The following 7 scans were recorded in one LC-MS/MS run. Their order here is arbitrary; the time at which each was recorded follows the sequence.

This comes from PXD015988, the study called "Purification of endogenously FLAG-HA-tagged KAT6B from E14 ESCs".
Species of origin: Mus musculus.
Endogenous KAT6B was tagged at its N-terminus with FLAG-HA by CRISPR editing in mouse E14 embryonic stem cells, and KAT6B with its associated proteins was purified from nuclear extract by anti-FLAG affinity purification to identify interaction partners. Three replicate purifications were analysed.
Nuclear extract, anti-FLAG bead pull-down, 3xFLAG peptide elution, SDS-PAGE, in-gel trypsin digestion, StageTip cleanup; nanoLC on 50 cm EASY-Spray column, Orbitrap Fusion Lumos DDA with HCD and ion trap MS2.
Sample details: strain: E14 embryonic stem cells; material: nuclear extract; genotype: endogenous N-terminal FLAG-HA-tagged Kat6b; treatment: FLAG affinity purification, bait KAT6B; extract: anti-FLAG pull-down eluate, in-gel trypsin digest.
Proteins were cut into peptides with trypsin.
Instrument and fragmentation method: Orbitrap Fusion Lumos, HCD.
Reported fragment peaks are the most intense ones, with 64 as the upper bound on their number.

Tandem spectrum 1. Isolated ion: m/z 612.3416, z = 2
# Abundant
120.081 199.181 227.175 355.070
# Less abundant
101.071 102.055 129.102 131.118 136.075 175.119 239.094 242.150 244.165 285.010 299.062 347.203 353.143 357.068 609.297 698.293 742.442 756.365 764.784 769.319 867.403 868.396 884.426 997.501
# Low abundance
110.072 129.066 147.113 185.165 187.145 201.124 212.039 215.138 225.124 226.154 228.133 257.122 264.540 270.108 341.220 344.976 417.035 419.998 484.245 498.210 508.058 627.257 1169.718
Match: ILIQFFDTAR
Match confidence: 99%
Fragment annotation: 175.119 (y1); 347.203 (y3); 609.297 (y5); 756.365 (y6); 884.426 (y7); 997.501 (y8); 227.175 (b2); 867.403 (y7-17); 199.181 (a2); 101.071 (immonium Q); 120.081 (immonium F)
Retention time: 107.2 min

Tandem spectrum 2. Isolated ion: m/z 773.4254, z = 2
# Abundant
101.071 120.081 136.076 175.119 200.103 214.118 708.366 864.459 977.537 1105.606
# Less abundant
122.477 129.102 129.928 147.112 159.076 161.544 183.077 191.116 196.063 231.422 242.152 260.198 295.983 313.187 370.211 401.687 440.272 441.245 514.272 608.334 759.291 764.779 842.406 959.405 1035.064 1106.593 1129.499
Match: AQLQQLGVTLSMTR
Match confidence: 99%
Fragment annotation: 175.119 (y1); 708.366 (y6); 864.459 (y8); 977.537 (y9); 1105.606 (y10); 200.103 (b2); 313.187 (b3); 441.245 (b4); 608.334 (y11-18(2+)); 183.077 (b2-17); 242.152 (internal QL); 370.211 (internal QLQ); 101.071 (immonium Q)
Retention time: 93.1 min

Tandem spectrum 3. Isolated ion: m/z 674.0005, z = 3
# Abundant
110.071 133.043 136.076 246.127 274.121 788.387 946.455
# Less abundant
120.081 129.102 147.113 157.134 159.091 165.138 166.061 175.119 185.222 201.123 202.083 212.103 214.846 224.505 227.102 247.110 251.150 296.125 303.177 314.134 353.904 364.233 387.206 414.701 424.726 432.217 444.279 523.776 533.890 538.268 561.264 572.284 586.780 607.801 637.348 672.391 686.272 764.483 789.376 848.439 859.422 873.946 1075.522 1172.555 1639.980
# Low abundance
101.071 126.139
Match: C(+57.02)LLIHPNPESALNEEAGR
Match confidence: 99%
Fragment annotation: 175.119 (y1); 303.177 (y3); 432.217 (y4); 561.264 (y5); 788.387 (y7); 859.422 (y8); 946.455 (y9); 1172.555 (y11); 586.780 (y11(2+)); 873.946 (y16(2+)); 274.121 (b2); 387.206 (b3); 637.348 (b5); 848.439 (b7); 424.726 (b7(2+)); 572.284 (b10-18(2+)); 607.801 (b11-18(2+)); 133.043 (a1); 246.127 (a2); 212.103 (internal PN); 227.102 (internal PE); 251.150 (internal IH); 296.125 (internal PES-18); 314.134 (internal PES); 364.233 (internal LIH); 110.071 (immonium H)
Retention time: 77.8 min

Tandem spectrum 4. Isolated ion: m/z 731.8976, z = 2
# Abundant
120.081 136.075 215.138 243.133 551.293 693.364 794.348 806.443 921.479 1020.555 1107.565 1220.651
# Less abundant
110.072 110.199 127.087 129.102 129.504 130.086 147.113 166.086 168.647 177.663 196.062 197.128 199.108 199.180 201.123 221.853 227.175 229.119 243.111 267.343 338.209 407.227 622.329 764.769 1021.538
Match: ELLSVDLAAFQTR
Match confidence: 99%
Fragment annotation: 551.293 (y4); 622.329 (y5); 693.364 (y6); 806.443 (y7); 921.479 (y8); 1020.555 (y9); 1107.565 (y10); 1220.651 (y11); 243.133 (b2); 338.209 (b3-18); 215.138 (a2); 199.180 (internal LL-28); 201.123 (internal LS); 227.175 (internal LL); 229.119 (internal DL); 120.081 (immonium F)
Retention time: 113.1 min

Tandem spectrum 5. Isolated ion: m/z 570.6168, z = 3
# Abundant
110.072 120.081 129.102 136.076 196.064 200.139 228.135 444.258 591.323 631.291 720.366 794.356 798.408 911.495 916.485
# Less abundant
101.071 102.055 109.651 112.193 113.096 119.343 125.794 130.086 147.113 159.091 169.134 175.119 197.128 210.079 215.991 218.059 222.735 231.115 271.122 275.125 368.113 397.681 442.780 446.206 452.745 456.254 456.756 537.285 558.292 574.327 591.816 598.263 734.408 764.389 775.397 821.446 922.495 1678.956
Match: HHVQEYPVEFPATR
Match confidence: 99%
Fragment annotation: 175.119 (y1); 444.258 (y4); 591.323 (y5); 720.366 (y6); 916.485 (y8); 275.125 (b2); 631.291 (b5); 794.356 (b6); 397.681 (b6(2+)); 446.206 (b7(2+)); 169.134 (internal PV-28); 197.128 (internal PV); 200.139 (internal VQ-28); 228.135 (internal VQ); 101.071 (immonium Q); 102.055 (immonium E); 110.072 (immonium H); 120.081 (immonium F); 136.076 (immonium Y)
Retention time: 58.7 min

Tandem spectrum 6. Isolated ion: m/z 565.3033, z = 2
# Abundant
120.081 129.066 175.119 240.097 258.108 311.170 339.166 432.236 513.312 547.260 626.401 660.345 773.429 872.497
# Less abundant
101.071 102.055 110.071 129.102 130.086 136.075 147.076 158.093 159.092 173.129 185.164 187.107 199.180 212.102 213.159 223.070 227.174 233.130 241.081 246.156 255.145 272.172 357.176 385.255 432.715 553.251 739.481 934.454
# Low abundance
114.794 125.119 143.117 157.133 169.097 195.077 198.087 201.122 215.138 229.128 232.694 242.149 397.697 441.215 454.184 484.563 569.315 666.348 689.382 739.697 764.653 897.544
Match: EQVLLDWAR
Match confidence: 99%
Fragment annotation: 175.119 (y1); 246.156 (y2); 432.236 (y3); 547.260 (y4); 660.345 (y5); 773.429 (y6); 872.497 (y7); 258.108 (b2); 357.176 (b3); 158.093 (y1-17); 229.128 (y2-17); 240.097 (b2-18); 241.081 (b2-17); 339.166 (b3-18); 102.055 (a1); 185.164 (internal VL-28); 199.180 (internal LL-28); 213.159 (internal VL); 227.174 (internal LL); 101.071 (immonium Q); 159.092 (immonium W)
Probable co-eluting peptide: C(+57.02)GVHVLQSALLQLPR, charge 3, m/z 564.32; its peaks: 272.172 (y2); 385.255 (y3); 454.184 (b4); 513.312 (y4); 553.251 (b5); 626.401 (y5); 739.481 (y6); 897.544 (y8)
Retention time: 94.1 min

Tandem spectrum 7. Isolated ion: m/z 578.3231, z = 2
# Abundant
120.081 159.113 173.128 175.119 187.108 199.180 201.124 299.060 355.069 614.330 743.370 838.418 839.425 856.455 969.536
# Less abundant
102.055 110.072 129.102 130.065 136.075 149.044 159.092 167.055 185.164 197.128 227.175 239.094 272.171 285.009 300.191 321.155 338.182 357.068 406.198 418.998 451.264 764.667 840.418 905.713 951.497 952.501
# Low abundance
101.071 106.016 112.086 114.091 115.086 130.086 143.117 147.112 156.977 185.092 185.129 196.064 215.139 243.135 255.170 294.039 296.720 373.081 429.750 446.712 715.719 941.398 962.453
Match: SVILEYLYR
Match confidence: 99%
Fragment annotation: 175.119 (y1); 338.182 (y2); 451.264 (y3); 614.330 (y4); 743.370 (y5); 856.455 (y6); 969.536 (y7); 187.108 (b2); 300.191 (b3); 321.155 (y2-17); 839.425 (y6-17); 159.113 (a2); 199.180 (internal IL-28); 215.139 (internal LE-28); 227.175 (internal IL); 243.135 (internal LE); 406.198 (internal LEY); 102.055 (immonium E); 112.086 (immonium R-17); 136.075 (immonium Y)
Retention time: 99.6 min